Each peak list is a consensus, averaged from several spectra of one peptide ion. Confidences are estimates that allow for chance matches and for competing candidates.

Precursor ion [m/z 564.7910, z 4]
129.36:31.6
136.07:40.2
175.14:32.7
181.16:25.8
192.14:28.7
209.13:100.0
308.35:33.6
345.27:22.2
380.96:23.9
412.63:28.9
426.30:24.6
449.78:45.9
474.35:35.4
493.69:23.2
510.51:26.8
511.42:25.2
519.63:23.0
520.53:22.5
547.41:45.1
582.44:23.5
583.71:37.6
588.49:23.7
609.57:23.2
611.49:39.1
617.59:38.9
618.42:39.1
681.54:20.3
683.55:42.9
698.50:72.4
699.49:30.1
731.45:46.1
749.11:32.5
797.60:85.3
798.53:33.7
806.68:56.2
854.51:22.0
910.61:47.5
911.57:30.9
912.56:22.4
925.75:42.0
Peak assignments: 175.14 [y1 +R], 474.35 [y3 +WL], 611.49 [y4 +H], 698.50 [y5 +S], 797.60 [y6 +V], 910.61 [y7 +L], 588.49 [y9^2 +HQ], 749.11 [y12^2 +TGY], 806.68 [y13^2 +D], 925.75 [y15^2 +TH], 617.59 [y15^3], 683.55 [y17^3 +VV], 209.13 [b2 +AH], 308.35 [b3 +V], 380.96 [b7^2], 449.78 [b12^3], 681.54 [y5-NH3], 181.16 [a2], 136.07 [imm Y], 699.49 [y5 isotope], 798.53 [y6 isotope], 911.57 [y7 isotope]
Possible peptides:
1. AHVVTHDTGYHQLVSHWLR | 99%
Molecular formula: C102H150N32O27; Calculated mass: 2255.1348 Da; Intensity explained: 64%; Bond coverage: 12 of 18; Residues whose order the peaks leave open: A1-H2, T5-H6, T8-Y10, H11-Q12, W17-L18

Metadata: Sample species: Zea mays. Ion dissociation was performed by HCD. Fragment tolerance: 0.5 m/z.